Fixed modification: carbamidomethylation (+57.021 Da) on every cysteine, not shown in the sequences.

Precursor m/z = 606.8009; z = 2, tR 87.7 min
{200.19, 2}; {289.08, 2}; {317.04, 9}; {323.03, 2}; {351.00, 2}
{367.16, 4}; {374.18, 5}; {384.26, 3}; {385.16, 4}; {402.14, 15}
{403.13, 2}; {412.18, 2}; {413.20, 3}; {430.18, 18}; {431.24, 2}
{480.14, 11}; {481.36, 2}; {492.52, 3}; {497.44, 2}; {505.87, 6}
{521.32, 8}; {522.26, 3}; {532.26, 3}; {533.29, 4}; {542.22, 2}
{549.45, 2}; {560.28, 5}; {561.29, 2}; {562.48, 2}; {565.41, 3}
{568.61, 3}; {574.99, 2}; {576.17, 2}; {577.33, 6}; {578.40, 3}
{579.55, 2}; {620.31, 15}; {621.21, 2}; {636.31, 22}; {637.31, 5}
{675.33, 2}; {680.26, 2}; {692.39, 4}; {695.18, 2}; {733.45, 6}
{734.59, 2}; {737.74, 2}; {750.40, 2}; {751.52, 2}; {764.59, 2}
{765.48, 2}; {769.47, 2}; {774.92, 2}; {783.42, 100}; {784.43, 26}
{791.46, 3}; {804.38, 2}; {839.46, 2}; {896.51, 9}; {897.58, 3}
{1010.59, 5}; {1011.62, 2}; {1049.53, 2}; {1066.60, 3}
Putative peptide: SDNIFDFNIK - firm, 99%
Modified residues: none | Formula: C55H81N13O18 | Monoisotopic mass: 1211.5823 Da | Precursor error: +4.1 ppm | Backbone bonds with an ion: 7 of 9 | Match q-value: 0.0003 | Measured neutral mass: 1211.587 Da
Identified fragments: 783.42 [y6], 784.43 [y6 iso1], 636.31 [y5], 430.18 [b4], 402.14 [a4], 317.04 [b3], 896.51 [y7], 521.32 [y4], 577.33 [b5], 505.87 [y8++], 1010.59 [y8], 560.28 [b5-NH3], 637.31 [y5 iso1], 374.18 [y3], 692.39 [b6], 1066.60 [b9], 578.40 [b5 iso1], 522.26 [y4 iso1], 897.58 [y7 iso1], 413.20 [b4-NH3], 675.33 [b6-NH3], 412.18 [b4-H2O], 561.29 [b5-NH3 iso1], 431.24 [b4 iso1], 1011.62 [y8 iso1]

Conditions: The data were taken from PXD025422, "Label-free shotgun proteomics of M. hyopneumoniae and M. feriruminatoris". Species listed for the study: Mesomycoplasma hyopneumoniae 232 and Mycoplasma feriruminatoris. Whole-proteome label-free shotgun comparison of a slow-growing mycoplasma (M. hyopneumoniae) and a fast-growing one (M. feriruminatoris) to study proteome features linked to growth rate. Cells of each species were grown in their own medium, lysed with urea or SDS buffer, with two biological replicates per condition and species. Recorded for this sample: strain: 232; material: cells; medium: Hayflick medium without glucose with 0.5% sodium pyruvate; time: 48 h growth. Proteolysis was carried out with trypsin. Instrument = LTQ Orbitrap Velos; fragmentation = CID. Low-resolution MS/MS; allow 0.5 m/z on fragment masses.